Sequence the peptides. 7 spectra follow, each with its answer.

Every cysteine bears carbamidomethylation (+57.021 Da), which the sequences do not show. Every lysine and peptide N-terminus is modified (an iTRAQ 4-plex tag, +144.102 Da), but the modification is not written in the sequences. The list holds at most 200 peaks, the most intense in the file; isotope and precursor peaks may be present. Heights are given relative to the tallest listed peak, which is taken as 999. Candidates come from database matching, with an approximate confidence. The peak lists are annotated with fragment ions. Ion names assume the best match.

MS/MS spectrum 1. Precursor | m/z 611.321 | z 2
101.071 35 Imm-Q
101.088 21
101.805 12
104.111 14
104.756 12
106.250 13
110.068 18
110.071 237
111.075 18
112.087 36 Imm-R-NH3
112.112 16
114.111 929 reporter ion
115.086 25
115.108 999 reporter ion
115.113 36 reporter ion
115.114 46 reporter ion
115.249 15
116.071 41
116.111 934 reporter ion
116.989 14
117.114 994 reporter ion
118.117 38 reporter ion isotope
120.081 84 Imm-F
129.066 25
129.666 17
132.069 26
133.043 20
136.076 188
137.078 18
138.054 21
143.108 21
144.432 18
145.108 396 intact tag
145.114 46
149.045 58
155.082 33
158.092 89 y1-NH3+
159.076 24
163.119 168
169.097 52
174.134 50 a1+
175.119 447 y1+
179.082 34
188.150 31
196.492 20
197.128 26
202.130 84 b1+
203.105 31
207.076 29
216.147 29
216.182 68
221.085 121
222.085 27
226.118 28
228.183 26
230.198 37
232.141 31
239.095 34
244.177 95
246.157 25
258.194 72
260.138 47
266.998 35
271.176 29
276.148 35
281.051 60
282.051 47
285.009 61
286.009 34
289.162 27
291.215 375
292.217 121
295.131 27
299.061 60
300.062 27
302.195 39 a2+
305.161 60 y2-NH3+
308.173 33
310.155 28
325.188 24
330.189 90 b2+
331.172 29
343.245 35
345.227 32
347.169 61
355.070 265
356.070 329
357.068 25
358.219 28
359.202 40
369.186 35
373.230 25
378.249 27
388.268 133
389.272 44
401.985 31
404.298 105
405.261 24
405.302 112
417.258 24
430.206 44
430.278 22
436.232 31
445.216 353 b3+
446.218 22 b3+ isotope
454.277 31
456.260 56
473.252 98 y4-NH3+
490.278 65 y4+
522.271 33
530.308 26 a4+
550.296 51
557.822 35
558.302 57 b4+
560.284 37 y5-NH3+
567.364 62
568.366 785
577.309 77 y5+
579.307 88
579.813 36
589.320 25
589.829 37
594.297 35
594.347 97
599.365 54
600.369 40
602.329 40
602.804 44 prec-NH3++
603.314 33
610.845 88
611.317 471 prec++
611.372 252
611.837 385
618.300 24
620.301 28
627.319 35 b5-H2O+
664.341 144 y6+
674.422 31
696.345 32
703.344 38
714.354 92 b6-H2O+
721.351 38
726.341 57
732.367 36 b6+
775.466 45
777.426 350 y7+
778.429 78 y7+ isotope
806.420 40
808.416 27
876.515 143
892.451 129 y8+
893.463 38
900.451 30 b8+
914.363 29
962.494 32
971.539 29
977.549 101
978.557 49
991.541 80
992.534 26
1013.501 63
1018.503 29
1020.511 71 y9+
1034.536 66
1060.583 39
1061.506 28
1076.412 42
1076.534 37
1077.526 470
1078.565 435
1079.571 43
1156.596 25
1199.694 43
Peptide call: GQDLSSPAFR (99%)
Formula: C50[13C]3H84N15[15N]O17 | Matched intensity: 46%

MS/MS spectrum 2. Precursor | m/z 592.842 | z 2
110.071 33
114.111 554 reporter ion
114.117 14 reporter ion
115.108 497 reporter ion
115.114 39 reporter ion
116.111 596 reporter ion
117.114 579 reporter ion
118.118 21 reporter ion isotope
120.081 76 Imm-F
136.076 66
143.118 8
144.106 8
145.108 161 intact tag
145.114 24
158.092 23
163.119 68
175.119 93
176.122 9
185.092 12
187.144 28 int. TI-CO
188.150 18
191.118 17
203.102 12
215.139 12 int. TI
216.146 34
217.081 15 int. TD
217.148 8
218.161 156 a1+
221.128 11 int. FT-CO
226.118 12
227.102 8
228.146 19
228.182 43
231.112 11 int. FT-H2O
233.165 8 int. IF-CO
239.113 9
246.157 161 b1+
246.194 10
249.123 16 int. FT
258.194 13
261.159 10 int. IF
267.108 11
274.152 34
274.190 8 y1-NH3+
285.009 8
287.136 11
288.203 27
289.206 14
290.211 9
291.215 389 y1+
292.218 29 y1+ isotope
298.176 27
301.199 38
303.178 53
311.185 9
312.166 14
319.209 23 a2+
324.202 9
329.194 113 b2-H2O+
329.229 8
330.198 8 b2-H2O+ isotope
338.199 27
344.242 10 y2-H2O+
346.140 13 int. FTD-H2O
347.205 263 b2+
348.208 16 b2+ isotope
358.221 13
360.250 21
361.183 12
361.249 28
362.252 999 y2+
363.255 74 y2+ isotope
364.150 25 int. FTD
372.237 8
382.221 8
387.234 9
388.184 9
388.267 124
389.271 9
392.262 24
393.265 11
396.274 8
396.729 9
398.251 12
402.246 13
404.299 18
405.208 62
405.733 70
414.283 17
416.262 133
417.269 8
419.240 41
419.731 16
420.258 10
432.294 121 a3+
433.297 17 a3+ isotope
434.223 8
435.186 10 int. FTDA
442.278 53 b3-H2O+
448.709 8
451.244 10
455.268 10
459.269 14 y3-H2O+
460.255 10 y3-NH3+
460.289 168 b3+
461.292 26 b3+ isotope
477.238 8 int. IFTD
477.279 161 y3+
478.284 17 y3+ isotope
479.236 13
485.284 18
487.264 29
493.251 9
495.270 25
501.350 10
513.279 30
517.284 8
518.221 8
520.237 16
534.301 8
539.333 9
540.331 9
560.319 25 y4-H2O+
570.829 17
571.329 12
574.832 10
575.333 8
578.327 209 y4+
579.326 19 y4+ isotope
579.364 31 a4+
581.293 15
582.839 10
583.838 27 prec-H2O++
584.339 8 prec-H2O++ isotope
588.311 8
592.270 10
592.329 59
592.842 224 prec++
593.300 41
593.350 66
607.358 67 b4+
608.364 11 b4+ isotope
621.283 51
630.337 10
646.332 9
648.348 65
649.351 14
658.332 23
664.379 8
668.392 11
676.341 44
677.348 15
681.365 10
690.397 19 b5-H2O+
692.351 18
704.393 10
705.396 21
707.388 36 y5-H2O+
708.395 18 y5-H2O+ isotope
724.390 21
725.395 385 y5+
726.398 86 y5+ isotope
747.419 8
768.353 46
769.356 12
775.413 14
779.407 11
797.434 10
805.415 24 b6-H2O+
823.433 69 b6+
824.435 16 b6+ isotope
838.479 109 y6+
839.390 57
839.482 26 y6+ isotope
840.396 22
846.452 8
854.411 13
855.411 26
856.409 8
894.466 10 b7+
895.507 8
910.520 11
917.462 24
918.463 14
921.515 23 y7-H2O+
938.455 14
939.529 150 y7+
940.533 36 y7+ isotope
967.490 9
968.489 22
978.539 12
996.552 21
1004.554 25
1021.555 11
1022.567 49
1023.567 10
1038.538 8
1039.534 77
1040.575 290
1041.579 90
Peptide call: TTIFTDAK (99%)
Formula: C48[13C]6H89N11[15N]2O16 | Matched intensity: 69%

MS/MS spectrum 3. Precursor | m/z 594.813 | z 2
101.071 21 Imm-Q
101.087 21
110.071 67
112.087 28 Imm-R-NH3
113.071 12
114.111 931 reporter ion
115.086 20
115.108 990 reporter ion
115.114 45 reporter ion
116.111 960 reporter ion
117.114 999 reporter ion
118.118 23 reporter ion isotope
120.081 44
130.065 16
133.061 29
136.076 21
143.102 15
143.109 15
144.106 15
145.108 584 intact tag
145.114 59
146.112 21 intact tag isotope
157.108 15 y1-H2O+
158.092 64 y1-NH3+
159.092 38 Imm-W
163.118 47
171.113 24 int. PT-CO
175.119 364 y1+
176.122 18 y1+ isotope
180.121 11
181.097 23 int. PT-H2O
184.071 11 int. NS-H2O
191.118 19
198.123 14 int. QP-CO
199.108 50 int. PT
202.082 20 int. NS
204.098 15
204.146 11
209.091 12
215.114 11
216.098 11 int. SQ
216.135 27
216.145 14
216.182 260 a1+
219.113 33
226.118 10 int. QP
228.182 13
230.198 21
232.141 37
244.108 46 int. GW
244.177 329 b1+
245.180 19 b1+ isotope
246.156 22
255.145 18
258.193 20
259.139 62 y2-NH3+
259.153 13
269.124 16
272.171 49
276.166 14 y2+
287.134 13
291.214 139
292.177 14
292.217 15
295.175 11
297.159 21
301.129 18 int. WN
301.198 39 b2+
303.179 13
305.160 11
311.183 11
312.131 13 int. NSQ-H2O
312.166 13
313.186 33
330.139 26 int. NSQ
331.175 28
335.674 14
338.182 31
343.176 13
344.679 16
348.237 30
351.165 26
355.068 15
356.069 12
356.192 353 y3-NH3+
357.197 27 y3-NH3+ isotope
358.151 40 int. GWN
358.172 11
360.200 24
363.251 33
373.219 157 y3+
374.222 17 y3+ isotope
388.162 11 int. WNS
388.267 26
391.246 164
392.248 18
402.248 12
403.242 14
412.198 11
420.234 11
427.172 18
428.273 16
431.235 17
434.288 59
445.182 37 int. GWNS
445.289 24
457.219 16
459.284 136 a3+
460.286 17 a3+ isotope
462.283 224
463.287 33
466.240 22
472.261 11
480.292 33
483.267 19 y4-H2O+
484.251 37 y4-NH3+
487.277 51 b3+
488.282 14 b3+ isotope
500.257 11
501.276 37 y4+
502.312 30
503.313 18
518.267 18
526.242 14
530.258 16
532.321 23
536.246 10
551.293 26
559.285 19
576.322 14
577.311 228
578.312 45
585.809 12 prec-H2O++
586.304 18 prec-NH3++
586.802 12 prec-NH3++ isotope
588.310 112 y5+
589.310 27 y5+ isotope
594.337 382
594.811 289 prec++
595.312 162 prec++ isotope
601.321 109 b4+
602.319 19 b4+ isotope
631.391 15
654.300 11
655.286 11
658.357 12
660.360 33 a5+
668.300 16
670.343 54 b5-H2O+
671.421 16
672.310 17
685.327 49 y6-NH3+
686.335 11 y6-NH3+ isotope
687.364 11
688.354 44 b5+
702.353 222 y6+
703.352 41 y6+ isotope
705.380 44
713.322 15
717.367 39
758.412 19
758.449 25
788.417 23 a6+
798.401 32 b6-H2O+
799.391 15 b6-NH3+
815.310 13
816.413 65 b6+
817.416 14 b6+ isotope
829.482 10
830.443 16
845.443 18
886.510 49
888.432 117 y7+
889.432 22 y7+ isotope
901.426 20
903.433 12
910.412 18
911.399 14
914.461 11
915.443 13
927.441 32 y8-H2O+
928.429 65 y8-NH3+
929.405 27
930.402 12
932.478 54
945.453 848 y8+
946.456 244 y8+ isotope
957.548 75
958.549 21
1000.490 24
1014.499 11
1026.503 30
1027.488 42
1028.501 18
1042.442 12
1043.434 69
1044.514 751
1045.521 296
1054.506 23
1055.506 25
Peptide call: VGWNSQPTR (99%)
Formula: C49[13C]3H81N16[15N]O15 | Matched intensity: 67%

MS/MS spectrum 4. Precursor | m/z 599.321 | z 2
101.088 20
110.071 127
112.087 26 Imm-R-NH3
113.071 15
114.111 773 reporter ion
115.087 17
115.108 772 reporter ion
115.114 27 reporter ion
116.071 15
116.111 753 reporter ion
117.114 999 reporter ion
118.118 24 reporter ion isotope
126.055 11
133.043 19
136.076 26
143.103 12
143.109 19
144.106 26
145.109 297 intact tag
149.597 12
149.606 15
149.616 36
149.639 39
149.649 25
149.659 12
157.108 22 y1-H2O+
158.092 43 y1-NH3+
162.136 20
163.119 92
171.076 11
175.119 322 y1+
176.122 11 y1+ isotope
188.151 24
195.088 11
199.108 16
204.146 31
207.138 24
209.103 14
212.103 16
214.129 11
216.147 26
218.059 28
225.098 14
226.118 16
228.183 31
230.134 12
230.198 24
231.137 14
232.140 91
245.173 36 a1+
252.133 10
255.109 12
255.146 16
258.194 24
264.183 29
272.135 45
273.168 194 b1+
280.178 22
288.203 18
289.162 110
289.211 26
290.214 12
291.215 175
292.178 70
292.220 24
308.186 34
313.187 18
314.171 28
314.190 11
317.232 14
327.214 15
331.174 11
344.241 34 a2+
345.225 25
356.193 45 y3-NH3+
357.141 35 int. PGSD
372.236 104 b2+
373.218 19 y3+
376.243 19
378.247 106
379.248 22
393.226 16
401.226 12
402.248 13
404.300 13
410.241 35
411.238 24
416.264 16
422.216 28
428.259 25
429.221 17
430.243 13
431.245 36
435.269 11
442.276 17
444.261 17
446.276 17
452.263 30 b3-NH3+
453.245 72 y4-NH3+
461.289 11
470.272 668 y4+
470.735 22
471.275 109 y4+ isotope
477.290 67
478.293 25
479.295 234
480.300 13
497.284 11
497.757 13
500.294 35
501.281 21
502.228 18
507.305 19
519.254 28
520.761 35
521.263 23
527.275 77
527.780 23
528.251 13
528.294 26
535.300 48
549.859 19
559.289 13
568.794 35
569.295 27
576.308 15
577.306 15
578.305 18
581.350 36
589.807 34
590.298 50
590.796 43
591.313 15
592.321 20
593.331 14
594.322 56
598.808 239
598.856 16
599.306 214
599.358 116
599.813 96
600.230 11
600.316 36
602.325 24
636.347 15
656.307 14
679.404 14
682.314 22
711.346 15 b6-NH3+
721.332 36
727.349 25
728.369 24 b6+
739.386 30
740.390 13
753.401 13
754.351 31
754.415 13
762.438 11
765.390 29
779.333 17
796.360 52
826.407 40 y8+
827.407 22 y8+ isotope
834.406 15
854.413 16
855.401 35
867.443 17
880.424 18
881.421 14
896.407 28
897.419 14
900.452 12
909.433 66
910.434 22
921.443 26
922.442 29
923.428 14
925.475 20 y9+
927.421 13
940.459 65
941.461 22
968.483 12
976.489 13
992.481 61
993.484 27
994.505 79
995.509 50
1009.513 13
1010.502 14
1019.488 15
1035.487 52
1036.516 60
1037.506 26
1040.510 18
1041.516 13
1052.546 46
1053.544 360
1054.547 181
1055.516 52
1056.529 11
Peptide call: QVPGSDPPTR (95%)
Formula: C48[13C]3H84N15[15N]O17 | Matched intensity: 48%

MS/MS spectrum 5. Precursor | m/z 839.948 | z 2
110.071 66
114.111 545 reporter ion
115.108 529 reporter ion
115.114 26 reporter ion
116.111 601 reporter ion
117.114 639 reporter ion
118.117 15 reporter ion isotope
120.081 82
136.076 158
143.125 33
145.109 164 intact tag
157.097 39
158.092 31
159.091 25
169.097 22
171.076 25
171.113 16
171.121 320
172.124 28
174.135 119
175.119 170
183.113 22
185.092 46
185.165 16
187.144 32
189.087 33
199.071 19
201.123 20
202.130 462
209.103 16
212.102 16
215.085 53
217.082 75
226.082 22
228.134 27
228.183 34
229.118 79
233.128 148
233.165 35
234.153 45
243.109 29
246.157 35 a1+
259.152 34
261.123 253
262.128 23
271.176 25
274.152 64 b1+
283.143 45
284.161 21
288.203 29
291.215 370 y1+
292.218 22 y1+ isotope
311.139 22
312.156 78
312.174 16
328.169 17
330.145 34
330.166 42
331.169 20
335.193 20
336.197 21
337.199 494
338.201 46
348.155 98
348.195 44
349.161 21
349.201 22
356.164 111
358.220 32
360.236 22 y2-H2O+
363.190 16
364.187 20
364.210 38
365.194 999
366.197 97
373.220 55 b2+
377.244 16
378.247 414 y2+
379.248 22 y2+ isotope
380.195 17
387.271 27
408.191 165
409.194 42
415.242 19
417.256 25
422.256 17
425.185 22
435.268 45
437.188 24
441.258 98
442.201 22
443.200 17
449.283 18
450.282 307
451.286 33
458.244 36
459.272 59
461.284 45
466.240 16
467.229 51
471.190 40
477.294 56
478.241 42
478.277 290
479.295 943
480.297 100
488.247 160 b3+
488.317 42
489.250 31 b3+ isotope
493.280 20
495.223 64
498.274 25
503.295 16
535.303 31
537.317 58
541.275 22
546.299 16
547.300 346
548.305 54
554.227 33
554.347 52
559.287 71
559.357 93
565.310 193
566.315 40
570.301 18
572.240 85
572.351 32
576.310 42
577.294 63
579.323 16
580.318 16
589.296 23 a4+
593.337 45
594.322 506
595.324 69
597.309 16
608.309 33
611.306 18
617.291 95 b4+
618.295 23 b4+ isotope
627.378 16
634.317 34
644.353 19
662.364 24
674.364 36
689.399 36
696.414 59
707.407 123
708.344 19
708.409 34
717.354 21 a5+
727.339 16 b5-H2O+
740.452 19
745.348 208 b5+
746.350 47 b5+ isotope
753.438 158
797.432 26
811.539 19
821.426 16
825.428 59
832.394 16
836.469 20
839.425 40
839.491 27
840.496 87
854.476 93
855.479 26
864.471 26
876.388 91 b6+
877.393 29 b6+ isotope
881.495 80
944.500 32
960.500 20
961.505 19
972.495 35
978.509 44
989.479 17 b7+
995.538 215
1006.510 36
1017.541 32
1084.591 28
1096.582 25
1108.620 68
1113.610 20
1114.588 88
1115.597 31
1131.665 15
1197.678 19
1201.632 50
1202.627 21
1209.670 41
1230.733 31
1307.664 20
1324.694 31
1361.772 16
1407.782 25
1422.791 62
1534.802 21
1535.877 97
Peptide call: EVDEQMLAIQSK (90%)
Formula: C66[13C]6H123N17[15N]2O24S | Matched intensity: 26%

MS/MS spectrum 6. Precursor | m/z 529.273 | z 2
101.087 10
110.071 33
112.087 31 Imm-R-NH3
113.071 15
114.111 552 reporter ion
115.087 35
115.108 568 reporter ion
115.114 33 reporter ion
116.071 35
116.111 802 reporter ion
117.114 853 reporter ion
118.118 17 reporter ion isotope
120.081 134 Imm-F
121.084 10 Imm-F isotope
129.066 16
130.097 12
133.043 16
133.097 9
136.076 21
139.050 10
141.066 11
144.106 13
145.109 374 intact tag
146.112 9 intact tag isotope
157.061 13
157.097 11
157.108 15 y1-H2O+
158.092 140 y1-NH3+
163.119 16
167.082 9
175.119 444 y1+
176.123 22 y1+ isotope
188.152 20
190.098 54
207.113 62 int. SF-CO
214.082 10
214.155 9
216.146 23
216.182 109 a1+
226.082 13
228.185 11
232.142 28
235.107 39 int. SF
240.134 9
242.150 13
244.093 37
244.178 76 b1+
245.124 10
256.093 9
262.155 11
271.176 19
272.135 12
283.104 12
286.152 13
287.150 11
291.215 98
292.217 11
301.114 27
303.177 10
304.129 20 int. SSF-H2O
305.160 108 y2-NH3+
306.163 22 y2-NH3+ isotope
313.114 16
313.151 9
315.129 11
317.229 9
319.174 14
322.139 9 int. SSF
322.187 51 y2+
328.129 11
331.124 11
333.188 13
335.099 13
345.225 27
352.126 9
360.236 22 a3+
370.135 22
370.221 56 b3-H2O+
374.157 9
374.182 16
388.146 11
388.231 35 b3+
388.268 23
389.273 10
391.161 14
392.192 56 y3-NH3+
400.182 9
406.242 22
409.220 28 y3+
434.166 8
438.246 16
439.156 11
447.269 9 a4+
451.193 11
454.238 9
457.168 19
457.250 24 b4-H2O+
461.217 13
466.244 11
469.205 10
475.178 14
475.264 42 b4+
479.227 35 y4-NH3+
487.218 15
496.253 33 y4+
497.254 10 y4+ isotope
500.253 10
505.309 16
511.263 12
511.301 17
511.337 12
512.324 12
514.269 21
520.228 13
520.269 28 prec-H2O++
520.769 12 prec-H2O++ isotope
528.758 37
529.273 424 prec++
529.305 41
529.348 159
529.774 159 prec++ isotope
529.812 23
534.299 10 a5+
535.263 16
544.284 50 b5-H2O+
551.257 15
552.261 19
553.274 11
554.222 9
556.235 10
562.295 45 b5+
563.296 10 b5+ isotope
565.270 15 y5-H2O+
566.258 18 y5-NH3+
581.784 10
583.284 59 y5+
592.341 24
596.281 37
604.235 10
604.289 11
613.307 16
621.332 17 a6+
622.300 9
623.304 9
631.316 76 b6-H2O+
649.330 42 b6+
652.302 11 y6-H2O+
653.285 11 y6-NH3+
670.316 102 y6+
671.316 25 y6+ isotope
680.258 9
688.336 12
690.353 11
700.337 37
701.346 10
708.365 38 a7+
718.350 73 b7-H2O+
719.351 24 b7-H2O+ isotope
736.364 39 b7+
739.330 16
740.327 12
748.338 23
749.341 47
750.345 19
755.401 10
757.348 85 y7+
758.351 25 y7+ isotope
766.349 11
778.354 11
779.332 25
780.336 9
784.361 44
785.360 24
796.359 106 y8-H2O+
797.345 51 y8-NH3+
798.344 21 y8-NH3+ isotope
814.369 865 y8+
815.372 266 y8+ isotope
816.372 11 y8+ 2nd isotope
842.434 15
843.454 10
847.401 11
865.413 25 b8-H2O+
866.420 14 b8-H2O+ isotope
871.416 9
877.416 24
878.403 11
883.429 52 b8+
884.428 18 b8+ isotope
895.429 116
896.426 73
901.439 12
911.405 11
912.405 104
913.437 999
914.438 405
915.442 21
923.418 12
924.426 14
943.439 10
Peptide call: VGSSSSSFR (99%)
Formula: C41[13C]3H72N13[15N]O16 | Matched intensity: 66%

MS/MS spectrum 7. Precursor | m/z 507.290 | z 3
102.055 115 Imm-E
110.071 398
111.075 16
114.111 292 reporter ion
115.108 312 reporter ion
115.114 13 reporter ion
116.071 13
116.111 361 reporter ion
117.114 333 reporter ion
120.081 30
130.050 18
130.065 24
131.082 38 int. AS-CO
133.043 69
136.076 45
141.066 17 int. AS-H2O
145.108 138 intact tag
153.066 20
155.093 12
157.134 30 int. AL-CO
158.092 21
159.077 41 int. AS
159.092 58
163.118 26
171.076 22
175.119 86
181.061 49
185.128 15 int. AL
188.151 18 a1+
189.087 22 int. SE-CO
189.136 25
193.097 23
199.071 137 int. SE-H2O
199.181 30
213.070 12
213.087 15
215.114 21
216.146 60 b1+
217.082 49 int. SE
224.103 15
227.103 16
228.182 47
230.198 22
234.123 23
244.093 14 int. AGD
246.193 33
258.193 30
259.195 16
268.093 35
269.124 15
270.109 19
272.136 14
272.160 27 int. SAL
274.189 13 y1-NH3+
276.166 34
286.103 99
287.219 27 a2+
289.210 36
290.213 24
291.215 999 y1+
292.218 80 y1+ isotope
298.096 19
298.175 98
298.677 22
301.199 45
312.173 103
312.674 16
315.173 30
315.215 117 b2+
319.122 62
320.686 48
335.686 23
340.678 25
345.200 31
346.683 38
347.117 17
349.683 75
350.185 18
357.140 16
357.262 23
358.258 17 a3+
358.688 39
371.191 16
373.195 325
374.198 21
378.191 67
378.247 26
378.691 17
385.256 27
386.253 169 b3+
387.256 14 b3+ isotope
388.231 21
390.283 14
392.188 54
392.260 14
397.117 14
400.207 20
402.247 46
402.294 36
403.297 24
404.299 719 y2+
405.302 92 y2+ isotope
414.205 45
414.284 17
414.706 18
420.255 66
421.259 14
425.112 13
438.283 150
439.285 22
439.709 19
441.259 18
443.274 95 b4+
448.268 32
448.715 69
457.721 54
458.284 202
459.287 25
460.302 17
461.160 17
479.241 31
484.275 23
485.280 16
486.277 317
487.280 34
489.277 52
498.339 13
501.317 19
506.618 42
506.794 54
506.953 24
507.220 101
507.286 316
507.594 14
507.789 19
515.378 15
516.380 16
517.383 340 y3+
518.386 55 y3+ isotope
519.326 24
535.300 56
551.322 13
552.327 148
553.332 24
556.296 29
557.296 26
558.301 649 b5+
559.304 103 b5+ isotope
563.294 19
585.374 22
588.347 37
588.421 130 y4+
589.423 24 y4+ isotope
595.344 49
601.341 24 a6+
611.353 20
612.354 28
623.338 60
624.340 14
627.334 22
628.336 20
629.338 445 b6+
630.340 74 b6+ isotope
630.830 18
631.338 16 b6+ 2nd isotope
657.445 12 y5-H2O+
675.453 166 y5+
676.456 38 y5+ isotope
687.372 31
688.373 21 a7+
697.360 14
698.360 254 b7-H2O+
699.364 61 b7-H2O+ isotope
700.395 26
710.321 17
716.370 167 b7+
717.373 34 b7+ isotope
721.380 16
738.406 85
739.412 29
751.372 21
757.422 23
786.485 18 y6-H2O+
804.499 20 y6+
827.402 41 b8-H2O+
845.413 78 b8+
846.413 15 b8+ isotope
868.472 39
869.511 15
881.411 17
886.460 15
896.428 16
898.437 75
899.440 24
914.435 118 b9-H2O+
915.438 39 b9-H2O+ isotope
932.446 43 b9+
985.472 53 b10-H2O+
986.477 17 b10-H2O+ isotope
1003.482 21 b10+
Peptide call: AVAGDASESALLK (99%)
Formula: C60[13C]6H114N16[15N]2O22 | Matched intensity: 55%

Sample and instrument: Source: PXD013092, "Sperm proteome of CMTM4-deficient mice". The sample was obtained from Mus musculus. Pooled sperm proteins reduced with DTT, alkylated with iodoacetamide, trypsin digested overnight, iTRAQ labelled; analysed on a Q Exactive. Recorded for this sample: material: sperm; itraq mix: Cmtm4 knockout and wild type. The digestion used trypsin. Spectra were acquired on Q Exactive.